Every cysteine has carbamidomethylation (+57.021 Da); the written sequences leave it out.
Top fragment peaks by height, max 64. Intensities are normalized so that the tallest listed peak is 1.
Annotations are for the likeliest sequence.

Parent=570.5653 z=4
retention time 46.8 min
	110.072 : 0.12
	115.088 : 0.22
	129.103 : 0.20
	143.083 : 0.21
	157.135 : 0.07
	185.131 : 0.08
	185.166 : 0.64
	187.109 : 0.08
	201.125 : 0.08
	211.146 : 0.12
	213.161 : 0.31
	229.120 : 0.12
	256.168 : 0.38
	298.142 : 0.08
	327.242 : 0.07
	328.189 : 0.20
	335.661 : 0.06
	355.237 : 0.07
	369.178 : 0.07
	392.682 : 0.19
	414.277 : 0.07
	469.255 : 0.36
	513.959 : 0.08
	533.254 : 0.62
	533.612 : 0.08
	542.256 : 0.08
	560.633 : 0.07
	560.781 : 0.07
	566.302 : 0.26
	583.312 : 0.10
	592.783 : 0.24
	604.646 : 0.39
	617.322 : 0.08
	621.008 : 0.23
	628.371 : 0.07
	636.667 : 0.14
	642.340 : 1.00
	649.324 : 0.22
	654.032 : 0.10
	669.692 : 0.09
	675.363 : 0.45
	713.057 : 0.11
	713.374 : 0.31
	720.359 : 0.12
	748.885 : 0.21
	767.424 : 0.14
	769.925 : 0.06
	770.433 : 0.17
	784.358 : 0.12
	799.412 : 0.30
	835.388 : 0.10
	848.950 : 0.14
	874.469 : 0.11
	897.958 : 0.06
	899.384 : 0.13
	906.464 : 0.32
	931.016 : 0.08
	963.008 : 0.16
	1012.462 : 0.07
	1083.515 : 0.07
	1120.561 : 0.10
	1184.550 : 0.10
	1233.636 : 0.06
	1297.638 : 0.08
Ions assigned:
533.254  y4
335.661  y5++
784.358  y6
392.682  y6++
899.384  y7
1012.462  y8
1083.515  y9
542.256  y9++
1184.550  y10
592.783  y10++
1297.638  y11
649.324  y11++
713.374  y12++
748.885  y13++
799.412  y14++
848.950  y15++
566.302  y15+++
906.464  y16++
604.646  y16+++
963.008  y17++
642.340  y17+++
675.363  y18+++
713.057  y19+++
143.083  b2
256.168  b3
355.237  b4
469.255  y4-CH4SO
720.359  y6-CH4SO
835.388  y7-CH4SO
1120.561  y10-CH4SO
560.781  y10-CH4SO++
1233.636  y11-CH4SO
617.322  y11-CH4SO++
874.469  y16-CH4SO++
897.958  y16-NH3++
115.088  a2
327.242  a4
157.135  int(AL-CO)
185.131  int(AL)
185.166  int(LV-CO)
201.125  int(VT)
213.161  int(LV)
229.120  int(ID)
328.189  int(VID)
414.277  int(TAKL)
110.072  Imm-H
Assignment: AALVIDVTAKLTAIDNHPM(ox)NR
Confidence in the match: near certain
Not ruled out: none found
PTMs: oxidation on M19; Formula: C98H167N29O31S; Share of listed intensity explained: 83%; Cleavages seen: 16 of 20; Protein match: Apoptosis facilitator Bcl-2-like protein 14 (BCL2L14, Q9BZR8); Protein positions: 272-292; Species: Homo sapiens; Neutral mass: 2278.232 Da

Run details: Organism of origin: Homo sapiens. enzyme=trypsin. Dissociation method: HCD.